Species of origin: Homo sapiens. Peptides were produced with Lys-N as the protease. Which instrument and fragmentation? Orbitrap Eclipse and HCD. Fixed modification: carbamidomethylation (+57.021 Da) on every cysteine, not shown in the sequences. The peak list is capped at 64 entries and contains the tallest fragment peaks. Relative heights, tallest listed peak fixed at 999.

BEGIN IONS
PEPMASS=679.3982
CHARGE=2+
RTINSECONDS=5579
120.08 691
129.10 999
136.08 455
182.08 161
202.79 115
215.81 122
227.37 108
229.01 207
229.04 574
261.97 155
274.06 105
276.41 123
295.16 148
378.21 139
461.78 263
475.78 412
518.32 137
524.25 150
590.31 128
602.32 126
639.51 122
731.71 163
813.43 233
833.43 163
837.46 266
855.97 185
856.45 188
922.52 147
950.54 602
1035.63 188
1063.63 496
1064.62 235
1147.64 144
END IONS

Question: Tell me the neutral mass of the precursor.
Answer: The m/z less the proton mass (1.00728), all multiplied by 2, is 1356.782 Da.

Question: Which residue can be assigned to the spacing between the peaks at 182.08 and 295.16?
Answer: With a residue mass of 113.08, leucine or isoleucine (L/I) matches the gap of 113.08.

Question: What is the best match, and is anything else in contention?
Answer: KRLFEYILLY
Estimated probability: 0.99
Close rivals: nothing close

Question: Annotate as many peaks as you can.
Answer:
y1 182.08
y2 295.16
y6 813.43
b6 837.46
b7 950.54
b7++ 475.78
b8 1063.63
a8 1035.63
imm. F 120.08
imm. Y 136.08

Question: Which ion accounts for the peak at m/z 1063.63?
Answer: The ion observed at m/z 1063.63 is b8. It represents the first 8 residues (KRLFEYIL), charge 1+.

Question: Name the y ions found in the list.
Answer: y1, y2 and y6.